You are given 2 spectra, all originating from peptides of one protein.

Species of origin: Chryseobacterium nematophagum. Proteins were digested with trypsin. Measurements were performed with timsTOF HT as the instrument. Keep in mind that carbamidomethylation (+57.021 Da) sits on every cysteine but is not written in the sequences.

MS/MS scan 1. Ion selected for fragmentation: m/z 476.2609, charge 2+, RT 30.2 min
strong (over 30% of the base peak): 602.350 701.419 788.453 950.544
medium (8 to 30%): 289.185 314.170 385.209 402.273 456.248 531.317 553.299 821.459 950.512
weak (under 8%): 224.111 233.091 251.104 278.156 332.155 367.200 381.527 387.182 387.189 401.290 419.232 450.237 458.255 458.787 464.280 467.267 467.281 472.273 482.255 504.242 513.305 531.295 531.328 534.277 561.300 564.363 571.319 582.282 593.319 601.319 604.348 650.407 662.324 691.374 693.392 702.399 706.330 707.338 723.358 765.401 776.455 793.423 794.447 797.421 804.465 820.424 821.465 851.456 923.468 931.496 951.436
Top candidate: YSVAELAAK, 99%
Assignments: 289.185: y3, 402.273: y4, 531.317: y5, 602.350: y6, 701.419: y7, 788.453: y8, 251.104: b2, 513.305: y5-H2O, 233.091: b2-H2O, 332.155: b3-H2O, 314.170: internal-AEL, 385.209: internal-AELA, 387.189: internal-SVAE

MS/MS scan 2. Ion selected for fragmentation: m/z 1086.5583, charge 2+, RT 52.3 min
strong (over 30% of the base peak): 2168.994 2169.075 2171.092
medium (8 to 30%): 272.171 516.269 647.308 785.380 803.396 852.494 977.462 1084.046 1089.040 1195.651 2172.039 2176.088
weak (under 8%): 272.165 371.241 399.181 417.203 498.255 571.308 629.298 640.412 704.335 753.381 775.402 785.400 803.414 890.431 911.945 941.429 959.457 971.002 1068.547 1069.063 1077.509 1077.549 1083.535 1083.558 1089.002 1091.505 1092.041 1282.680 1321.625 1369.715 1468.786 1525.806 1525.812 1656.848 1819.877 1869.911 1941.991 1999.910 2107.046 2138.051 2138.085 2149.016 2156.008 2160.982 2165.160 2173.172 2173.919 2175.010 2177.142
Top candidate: STLDVMGVSSPM[Oxidation]VPDGVLVPR, 99%
Assignments: 272.171: y2, 371.241: y3, 640.412: y6, 852.494: y8, 1195.651: y11, 1282.680: y12, 1369.715: y13, 1468.786: y14, 1525.806: y15, 1656.848: y16, 417.203: b4, 516.269: b5, 647.308: b6, 704.335: b7, 803.396: b8, 890.431: b9, 977.462: b10, 498.255: b5-H2O, 629.298: b6-H2O, 785.380: b8-H2O, 959.457: b10-H2O, 775.402: a8, 1077.549: precursor-H2O^2+

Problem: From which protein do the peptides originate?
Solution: Uncharacterized protein (D1632_01880, A0A3M7LDC3).

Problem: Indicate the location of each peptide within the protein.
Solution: STLDVMGVSSPMVPDGVLVPR (29-49), YSVAELAAK (50-58).

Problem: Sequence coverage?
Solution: 30 out of 203 residues (15%).